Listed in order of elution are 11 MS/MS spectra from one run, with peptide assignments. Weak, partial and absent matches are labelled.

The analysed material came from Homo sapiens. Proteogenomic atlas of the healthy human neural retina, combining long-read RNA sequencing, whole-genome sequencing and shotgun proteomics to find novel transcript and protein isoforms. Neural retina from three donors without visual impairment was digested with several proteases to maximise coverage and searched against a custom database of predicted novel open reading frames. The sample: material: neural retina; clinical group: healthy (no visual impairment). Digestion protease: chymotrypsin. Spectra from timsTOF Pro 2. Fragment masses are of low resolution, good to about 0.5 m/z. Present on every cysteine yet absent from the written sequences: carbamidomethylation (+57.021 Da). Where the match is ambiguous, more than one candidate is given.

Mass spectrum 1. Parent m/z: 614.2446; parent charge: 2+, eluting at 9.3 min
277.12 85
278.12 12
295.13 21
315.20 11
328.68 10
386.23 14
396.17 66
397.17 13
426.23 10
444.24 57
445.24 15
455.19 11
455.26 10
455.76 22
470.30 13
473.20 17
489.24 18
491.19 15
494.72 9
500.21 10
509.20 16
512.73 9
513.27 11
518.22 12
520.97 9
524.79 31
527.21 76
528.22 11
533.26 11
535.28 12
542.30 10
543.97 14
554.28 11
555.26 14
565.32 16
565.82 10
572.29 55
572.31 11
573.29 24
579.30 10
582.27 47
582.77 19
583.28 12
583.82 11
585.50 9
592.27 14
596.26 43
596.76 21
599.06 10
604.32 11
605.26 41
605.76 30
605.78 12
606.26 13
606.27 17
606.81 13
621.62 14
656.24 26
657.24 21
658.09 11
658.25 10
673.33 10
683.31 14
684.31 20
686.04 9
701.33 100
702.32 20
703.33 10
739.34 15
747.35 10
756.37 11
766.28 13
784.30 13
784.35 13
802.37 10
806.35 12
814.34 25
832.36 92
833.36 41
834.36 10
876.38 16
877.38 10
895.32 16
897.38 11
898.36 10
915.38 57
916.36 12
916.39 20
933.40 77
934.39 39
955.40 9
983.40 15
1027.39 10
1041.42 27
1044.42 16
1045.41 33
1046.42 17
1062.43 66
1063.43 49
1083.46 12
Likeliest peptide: DAKEQEMTEM(ox) 0.99
Identified fragments: {"y2": 295.13, "b3": 315.20, "y3": 396.17, "y3 iso1": 397.17, "b4-H2O": 426.23, "b4": 444.24, "b4 iso1": 445.24, "y4-H2O": 509.20, "y4": 527.21, "y4 iso1": 528.22, "b5-H2O": 554.28, "b5-NH3": 555.26, "b5": 572.29, "parent-H2O^2": 605.26, "y5": 656.24, "b6-H2O": 683.31, "b6-NH3": 684.31, "b6": 701.33, "b6 iso1": 702.32, "y6-H2O": 766.28, "y6": 784.30, "b7-H2O": 814.34, "b7": 832.36, "b7 iso1": 833.36, "y7-H2O": 895.32, "b8-H2O": 915.38, "b8": 933.40, "b8 iso1": 934.39, "y8": 1041.42, "b9-H2O": 1044.42, "b9-NH3": 1045.41, "b9-NH3 iso1": 1046.42, "b9": 1062.43, "b9 iso1": 1063.43}

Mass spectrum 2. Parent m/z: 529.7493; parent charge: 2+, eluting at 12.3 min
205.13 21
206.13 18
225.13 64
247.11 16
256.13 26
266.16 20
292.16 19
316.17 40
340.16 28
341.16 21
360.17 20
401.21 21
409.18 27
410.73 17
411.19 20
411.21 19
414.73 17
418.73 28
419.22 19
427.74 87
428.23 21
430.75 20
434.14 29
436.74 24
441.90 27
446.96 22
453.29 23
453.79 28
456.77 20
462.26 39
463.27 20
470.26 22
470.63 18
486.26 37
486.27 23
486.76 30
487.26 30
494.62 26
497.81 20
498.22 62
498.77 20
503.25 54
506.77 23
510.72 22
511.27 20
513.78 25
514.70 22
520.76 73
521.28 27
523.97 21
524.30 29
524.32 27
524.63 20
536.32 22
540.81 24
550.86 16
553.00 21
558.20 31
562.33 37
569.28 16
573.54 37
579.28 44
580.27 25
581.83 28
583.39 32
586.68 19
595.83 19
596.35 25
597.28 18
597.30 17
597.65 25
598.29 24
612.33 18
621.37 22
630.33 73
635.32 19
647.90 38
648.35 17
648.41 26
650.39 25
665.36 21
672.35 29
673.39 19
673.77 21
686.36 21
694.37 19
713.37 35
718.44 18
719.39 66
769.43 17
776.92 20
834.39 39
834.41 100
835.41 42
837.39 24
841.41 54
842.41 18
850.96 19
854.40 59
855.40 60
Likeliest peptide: SHDASVKEW 0.99
Identified fragments: {"y1": 205.13, "b2": 225.13, "b3": 340.16, "b4": 411.19, "y3": 462.26, "y8^2": 486.26, "b5": 498.22, "parent-H2O^2": 520.76, "b6-H2O": 579.28, "y5": 648.41, "y6": 719.39, "y7": 834.41, "y7 iso1": 835.41, "b8-NH3": 837.39, "b8": 854.40}

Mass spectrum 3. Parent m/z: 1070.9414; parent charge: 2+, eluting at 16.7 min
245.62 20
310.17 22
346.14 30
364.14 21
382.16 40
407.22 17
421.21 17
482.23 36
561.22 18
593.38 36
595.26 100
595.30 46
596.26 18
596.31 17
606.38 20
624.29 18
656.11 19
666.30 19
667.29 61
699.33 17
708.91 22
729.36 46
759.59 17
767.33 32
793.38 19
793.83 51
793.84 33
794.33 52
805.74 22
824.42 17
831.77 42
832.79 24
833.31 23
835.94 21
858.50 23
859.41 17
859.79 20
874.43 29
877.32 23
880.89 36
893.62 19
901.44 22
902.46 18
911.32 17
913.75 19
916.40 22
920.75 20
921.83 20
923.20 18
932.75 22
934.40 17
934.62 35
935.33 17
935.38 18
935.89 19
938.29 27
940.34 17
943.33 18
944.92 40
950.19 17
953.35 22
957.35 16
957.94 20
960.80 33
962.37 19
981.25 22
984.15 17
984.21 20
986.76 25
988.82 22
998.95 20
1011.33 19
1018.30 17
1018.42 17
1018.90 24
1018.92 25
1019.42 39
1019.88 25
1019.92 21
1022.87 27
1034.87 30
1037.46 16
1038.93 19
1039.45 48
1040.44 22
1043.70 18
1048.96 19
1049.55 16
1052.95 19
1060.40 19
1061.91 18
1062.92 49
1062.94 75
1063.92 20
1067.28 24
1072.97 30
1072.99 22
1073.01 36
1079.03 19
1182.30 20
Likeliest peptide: SGERAVEEEEEETANVEM(ox)S 0.90
Identified fragments: {"y3-H2O": 364.14, "y3": 382.16, "y5": 595.26, "y6": 666.30, "b7": 729.36, "y7": 767.33, "b8": 858.50, "y16^2": 934.62, "b17^2": 944.92, "y17^2": 998.95, "parent-H2O^2": 1061.91, "parent-NH3^2": 1062.92}

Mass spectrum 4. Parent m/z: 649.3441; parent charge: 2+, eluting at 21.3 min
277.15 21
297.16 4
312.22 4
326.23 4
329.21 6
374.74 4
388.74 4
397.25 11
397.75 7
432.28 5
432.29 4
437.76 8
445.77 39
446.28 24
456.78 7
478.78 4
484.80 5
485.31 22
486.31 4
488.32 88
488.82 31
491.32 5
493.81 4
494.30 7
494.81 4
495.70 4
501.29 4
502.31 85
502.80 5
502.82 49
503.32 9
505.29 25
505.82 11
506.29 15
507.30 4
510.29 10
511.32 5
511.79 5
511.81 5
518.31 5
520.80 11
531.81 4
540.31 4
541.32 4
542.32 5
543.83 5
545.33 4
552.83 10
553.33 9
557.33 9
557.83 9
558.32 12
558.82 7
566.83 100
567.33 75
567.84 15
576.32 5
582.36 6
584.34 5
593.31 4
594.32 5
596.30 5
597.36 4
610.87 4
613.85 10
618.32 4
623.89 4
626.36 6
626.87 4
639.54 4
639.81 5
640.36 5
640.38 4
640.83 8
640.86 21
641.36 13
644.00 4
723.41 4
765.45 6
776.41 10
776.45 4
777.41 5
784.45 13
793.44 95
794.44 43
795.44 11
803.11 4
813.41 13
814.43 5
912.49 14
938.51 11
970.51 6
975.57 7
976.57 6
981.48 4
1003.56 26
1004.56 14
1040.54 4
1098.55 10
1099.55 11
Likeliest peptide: AKERPPNPIEF 0.99
Identified fragments: {"y2-H2O": 277.15, "b3-NH3": 312.22, "b3": 329.21, "b7^2": 397.25, "b8^2": 445.77, "b4": 485.31, "b4 iso1": 486.31, "b9^2": 502.31, "y4": 505.29, "b10^2": 566.83, "b5": 582.36, "y10^2": 613.85, "a7": 765.45, "b7-NH3": 776.41, "b7": 793.44, "b7 iso1": 794.44, "y7": 813.41, "y7 iso1": 814.43, "a9": 975.57, "b9": 1003.56, "b9 iso1": 1004.56, "y9": 1098.55}

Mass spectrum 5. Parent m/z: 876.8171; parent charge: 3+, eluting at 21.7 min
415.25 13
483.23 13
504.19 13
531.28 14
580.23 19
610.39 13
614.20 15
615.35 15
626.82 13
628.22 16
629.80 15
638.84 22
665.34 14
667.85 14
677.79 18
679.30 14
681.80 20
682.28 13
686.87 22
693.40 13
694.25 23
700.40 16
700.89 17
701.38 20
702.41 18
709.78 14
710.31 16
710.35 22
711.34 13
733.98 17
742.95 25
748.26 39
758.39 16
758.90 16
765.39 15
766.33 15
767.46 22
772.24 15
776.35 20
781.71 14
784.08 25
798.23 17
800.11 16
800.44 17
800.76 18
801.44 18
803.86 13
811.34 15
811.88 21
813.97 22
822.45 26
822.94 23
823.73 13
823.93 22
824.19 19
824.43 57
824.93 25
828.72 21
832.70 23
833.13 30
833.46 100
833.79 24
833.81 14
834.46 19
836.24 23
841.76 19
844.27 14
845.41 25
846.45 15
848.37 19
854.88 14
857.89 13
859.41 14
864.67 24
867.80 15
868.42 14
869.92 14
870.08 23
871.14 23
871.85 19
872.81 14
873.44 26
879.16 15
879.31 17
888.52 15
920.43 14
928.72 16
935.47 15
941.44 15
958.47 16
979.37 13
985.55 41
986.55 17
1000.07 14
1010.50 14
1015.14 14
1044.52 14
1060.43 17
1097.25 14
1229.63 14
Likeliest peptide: VERSAAETVTKGGIMLPEKSQGKVL 0.75
Identified fragments: {"b12^2 or y11^2": 615.35, "b14^2 or y13^2": 700.40, "b16^2": 822.45, "b24^3": 833.46, "y8": 888.52, "y9": 985.55, "y9 iso1": 986.55, "b10": 1044.52, "y11 or b12": 1229.63}

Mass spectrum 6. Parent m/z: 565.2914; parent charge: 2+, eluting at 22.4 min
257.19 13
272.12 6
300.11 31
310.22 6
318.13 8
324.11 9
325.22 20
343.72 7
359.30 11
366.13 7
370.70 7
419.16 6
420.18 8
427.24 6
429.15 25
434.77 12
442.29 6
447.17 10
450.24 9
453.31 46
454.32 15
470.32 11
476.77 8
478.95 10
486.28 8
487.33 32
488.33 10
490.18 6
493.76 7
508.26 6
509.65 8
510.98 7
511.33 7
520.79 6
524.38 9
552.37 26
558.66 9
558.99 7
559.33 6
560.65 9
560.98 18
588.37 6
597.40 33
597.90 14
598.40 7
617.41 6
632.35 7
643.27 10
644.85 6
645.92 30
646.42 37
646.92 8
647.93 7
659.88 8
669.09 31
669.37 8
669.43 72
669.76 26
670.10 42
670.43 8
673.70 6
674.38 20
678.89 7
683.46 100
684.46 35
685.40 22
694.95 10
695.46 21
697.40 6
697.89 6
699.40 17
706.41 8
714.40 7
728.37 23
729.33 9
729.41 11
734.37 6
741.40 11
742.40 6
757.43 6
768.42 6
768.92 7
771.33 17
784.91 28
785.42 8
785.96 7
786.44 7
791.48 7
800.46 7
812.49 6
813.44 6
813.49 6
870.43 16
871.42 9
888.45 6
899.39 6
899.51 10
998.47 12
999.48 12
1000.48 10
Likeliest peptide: DDSEPVQKVL 0.99
Identified fragments: {"b3-H2O": 300.11, "b3": 318.13, "y3": 359.30, "a4": 419.16, "b4-H2O": 429.15, "b4": 447.17, "y8^2 or b8^2": 450.24, "y4-NH3": 470.32, "y4": 487.33, "y4 iso1": 488.33, "b6": 643.27, "y6": 683.46, "y6 iso1": 684.46, "b7": 771.33, "y7": 812.49, "y8 or b8": 899.51, "b9": 998.47}

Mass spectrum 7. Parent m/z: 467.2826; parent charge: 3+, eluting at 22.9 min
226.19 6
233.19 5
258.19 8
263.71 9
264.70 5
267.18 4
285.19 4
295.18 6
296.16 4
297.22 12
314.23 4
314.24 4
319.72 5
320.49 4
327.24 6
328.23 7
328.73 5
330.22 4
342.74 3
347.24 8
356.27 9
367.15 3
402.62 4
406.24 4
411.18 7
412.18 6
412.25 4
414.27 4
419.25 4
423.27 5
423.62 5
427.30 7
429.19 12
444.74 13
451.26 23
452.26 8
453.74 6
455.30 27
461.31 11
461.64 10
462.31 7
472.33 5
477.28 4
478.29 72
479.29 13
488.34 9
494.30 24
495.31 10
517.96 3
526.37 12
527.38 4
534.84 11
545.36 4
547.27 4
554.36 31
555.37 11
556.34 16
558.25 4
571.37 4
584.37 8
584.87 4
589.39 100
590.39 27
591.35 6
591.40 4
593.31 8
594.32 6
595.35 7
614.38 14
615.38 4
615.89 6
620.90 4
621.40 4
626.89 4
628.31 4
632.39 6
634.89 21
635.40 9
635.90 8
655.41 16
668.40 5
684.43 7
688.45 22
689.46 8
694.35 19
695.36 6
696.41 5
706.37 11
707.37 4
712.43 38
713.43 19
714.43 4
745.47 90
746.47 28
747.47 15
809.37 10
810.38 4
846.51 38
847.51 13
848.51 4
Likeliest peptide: GLRQVTGVTRVTI 0.99
Identified fragments: {"y2": 233.19, "y3-H2O": 314.24, "b3": 327.24, "b4": 455.30, "parent-H2O^3": 461.31, "y4": 488.34, "b10^2": 534.84, "b5": 554.36, "b5 iso1": 555.37, "y5-H2O": 571.37, "y5": 589.39, "y5 iso1": 590.39, "b12^2": 634.89, "b6": 655.41, "y6": 688.45, "y6 iso1": 689.46, "b7": 712.43, "b7 iso1": 713.43, "y7": 745.47, "y7 iso1": 746.47, "y8": 846.51, "y8 iso1": 847.51}

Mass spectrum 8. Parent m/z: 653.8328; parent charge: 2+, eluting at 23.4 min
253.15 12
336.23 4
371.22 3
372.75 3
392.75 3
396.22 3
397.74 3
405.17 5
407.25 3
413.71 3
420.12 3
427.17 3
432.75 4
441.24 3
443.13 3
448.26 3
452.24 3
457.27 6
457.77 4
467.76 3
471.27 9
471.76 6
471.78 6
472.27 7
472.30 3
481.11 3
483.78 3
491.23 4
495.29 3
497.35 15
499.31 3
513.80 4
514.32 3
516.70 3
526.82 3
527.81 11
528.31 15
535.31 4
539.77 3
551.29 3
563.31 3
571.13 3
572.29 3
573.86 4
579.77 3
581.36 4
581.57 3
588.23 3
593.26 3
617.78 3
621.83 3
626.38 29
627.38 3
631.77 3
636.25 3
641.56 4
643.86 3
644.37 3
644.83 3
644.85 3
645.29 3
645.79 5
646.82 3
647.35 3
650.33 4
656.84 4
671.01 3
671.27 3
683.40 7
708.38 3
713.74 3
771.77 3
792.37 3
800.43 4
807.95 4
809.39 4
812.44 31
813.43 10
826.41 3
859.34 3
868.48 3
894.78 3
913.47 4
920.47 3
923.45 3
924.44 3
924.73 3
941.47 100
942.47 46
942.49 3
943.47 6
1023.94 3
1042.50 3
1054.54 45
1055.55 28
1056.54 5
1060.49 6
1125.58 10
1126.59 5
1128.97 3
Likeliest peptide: RQVLEGEEIAY 0.99
Identified fragments: {"y2": 253.15, "b8^2": 471.27, "y4": 495.29, "b4": 497.35, "b9^2": 527.81, "b5": 626.38, "b5 iso1": 627.38, "b6": 683.40, "y7-H2O": 792.37, "b7": 812.44, "b7 iso1": 813.43, "b8-NH3": 924.44, "b8": 941.47, "b8 iso1": 942.47, "b9": 1054.54, "b9 iso1": 1055.55, "b10": 1125.58, "b10 iso1": 1126.59}

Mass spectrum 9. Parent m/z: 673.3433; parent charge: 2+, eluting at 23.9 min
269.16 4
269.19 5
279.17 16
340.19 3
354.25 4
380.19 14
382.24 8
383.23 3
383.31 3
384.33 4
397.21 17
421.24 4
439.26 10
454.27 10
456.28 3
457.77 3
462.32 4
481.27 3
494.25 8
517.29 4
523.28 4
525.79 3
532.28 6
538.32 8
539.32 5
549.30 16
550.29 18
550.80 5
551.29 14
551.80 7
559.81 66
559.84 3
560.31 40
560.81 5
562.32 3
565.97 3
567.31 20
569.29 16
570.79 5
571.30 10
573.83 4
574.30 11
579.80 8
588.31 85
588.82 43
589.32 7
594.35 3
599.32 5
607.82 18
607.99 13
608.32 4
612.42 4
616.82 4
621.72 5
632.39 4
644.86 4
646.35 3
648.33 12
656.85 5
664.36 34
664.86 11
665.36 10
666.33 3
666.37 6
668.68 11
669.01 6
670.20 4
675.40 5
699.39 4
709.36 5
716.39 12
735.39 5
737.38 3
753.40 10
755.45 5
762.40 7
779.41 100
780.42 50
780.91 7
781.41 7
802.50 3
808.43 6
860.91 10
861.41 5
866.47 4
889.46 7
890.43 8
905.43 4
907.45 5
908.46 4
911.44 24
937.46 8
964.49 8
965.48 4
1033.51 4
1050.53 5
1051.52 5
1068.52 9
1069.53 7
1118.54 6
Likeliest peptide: GLGPGGQPIDANHL 0.99
Identified fragments: {"y2": 269.19, "a5": 354.25, "b5": 382.24, "b6-H2O": 421.24, "b6": 439.26, "y4": 454.27, "b7-H2O": 549.30, "b7-NH3": 550.29, "y11^2": 559.81, "b7": 567.31, "y5": 569.29, "y12^2": 588.31, "b13^2": 607.82, "b8-H2O": 646.35, "y7-NH3": 762.40, "y7": 779.41, "y7 iso1": 780.42, "y8-H2O": 889.46, "y8-NH3": 890.43, "y8": 907.45, "y8 iso1": 908.46, "y9": 964.49, "y9 iso1": 965.48, "y11": 1118.54}

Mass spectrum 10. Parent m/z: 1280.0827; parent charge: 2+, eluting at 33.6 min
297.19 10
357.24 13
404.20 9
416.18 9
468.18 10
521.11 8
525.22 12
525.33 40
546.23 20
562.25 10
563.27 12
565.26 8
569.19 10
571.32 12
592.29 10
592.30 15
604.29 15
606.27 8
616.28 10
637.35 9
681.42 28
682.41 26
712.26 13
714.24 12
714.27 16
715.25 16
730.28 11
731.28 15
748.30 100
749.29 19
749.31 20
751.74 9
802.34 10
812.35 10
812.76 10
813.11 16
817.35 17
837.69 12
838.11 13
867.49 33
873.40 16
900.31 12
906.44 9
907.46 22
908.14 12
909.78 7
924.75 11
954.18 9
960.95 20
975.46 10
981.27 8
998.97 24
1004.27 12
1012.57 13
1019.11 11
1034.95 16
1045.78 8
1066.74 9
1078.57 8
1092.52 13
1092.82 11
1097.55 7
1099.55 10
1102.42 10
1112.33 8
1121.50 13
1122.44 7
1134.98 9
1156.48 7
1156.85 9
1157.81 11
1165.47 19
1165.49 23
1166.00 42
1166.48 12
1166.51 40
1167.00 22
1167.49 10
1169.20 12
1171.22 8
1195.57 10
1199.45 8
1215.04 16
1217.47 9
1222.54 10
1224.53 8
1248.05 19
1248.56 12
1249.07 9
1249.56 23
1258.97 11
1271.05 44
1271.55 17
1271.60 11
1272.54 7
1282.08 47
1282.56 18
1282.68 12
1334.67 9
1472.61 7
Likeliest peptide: NFNGEGEPEELM(ox)VDNWRPAQPL with an M+1 precursor 0.45; or NFN(deam)GEGEPEELM(ox)VDNWRPAQPL 0.35; or N(deam)FNGEGEPEELM(ox)VDNWRPAQPL 0.10
Deamidation and a 13C precursor both add about 1 Da.
Identified fragments for the leading candidate: {"y3": 357.24, "b4-NH3": 416.18, "y5": 525.33, "b5": 562.25, "y6": 681.42, "b7-H2O": 730.28, "b7-NH3": 731.28, "b7": 748.30, "b7 iso1": 749.29, "a8": 817.35, "y7": 867.49, "y8": 981.27, "y9-H2O": 1078.57, "b20-H2O^2": 1156.48, "b20^2": 1166.00, "y10": 1195.57, "b11-NH3": 1199.45, "parent-H2O^2": 1271.05}

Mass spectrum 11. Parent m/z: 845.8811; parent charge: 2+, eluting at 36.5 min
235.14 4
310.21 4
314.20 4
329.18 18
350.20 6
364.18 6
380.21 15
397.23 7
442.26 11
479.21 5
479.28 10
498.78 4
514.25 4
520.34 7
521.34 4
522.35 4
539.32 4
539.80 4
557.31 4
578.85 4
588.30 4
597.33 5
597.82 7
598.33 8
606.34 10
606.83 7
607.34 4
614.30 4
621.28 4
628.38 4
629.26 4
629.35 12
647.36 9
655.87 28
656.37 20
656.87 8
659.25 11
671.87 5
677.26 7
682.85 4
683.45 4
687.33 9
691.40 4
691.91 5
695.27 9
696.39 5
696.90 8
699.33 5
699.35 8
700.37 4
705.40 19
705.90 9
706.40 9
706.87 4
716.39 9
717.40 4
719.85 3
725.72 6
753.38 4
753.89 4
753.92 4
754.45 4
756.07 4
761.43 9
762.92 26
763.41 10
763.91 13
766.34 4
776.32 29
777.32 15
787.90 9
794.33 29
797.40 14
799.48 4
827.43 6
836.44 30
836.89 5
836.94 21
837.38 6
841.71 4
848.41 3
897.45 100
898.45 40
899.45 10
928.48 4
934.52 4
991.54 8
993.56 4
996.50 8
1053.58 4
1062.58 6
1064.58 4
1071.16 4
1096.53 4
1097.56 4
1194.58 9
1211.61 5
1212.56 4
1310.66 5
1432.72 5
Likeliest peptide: SFEDDTVPLS(ph)PLKY 0.95
Identified fragments: {"b2": 235.14, "y2": 310.21, "b3": 364.18, "b4": 479.28, "y8^2": 498.78, "y4": 520.34, "y10^2": 606.83, "b6-H2O": 677.26, "y5": 687.33, "b6": 695.27, "b6 iso1": 696.39, "a7": 766.34, "b7-H2O": 776.32, "b7-H2O iso1": 777.32, "b7": 794.33, "y7-H3PO4": 799.48, "parent-H2O^2": 836.44, "y7": 897.45, "y7 iso1": 898.45, "y8": 996.50, "y10-H2O": 1194.58, "y11-NH3": 1310.66}